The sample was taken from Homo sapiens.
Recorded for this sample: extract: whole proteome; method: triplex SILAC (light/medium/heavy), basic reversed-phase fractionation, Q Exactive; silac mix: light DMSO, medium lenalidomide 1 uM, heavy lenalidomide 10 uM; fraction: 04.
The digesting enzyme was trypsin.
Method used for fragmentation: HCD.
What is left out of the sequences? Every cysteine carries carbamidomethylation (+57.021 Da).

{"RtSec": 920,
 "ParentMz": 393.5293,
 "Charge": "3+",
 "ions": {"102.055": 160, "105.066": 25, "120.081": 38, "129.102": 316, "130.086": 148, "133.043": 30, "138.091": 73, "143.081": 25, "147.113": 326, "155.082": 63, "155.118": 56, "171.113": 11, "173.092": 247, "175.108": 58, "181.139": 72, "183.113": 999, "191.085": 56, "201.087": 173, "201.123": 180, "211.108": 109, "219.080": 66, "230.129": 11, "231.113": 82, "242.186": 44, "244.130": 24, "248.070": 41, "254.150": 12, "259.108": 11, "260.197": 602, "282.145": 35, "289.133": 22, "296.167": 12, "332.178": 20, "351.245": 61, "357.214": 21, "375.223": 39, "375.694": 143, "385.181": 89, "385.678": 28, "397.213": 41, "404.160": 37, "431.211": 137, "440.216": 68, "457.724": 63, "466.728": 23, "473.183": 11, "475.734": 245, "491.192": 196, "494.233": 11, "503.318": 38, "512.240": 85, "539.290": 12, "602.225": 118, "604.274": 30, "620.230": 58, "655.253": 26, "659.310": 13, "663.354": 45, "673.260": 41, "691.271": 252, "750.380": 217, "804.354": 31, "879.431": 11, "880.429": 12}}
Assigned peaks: 147.113 (y1 +K), 260.197 (y2 +I), 375.223 (y3 +D), 503.318 (y4 +K), 663.354 (y5 +C), 332.178 (y5^2+), 750.380 (y6 +S), 375.694 (y6^2+), 879.431 (y7 +E), 440.216 (y7^2+), 475.734 (y8^2+ +A), 804.354 (b7), 129.102 (y1-18), 130.086 (y1-17), 242.186 (y2-18), 357.214 (y3-18), 431.211 (y7-18^2+), 466.728 (y8-18^2+), 211.108 (b2-18), 282.145 (b3-18), 102.055 (a1), 201.123 (a2), 171.113 (int. VA), 173.092 (int. AE-28), 201.087 (int. AE), 244.130 (int. KD), 248.070 (int. SC), 289.133 (int. CK), 404.160 (int. CKD), 491.192 (int. SCKD), 133.043 (Imm-C(cam))
Top candidate: EVAESCKDIK (0.99)
PTMs: only the fixed ones; Cleavages seen: 8 of 9